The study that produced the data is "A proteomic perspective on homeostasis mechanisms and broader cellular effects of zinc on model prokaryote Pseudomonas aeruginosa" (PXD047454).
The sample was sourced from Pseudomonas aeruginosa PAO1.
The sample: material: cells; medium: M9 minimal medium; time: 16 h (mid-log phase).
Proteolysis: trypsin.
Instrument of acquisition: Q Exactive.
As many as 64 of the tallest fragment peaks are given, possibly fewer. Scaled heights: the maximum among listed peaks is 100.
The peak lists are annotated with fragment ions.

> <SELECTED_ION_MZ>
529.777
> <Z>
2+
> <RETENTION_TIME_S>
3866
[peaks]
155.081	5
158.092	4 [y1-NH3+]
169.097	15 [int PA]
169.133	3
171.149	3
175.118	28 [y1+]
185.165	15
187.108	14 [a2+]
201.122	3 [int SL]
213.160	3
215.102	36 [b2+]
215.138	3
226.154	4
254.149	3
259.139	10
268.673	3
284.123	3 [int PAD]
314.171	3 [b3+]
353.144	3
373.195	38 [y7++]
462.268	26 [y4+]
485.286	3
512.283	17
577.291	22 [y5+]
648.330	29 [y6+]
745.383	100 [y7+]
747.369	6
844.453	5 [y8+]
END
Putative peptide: VDVPADSLSR
Assignment confidence: 99%
Also possible: none
Chemical formula: C44H75N13O17
Calculated monoisotopic mass: 1057.5404 Da
Matched intensity: 80%
From protein: AMB antimetabolite synthetase AmbE (ambE, Q9I1H3)
Protein's organism: Pseudomonas aeruginosa
Residues the ladder does not order: V1-D2, S7-S9